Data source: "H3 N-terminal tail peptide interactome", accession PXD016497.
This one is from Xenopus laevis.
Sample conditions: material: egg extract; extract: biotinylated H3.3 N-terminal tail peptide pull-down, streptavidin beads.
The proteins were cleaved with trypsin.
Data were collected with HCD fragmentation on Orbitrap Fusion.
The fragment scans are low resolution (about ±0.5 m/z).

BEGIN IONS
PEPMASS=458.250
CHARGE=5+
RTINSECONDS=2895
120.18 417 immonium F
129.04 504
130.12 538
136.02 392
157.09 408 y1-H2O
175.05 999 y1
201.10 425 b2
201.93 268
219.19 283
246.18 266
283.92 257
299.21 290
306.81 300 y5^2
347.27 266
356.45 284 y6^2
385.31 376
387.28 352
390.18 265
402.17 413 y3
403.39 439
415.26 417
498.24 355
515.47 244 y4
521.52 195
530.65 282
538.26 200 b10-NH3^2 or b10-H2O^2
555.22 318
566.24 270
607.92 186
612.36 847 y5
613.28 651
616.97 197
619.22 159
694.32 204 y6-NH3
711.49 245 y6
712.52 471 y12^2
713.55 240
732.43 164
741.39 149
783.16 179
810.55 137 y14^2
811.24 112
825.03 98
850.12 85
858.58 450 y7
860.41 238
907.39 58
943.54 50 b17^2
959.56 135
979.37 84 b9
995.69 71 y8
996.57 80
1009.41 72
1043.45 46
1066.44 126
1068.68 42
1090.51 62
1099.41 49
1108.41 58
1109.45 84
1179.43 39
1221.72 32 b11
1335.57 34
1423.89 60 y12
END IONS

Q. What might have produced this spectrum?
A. ISNEHSPVDLEAHFVPLVKR
Posterior probability: 99%

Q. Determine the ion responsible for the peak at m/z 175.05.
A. mz=175.05; ion=y1; description=the last residue (R), charge 1+

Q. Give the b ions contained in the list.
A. b2, b9, b11 and b17.

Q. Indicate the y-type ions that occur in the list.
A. y1, y3, y4, y5, y6, y7, y8, y12 and y14.

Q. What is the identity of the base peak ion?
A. m/z 175.05 is labelled y1, which refers to the last residue (R), charge 1+.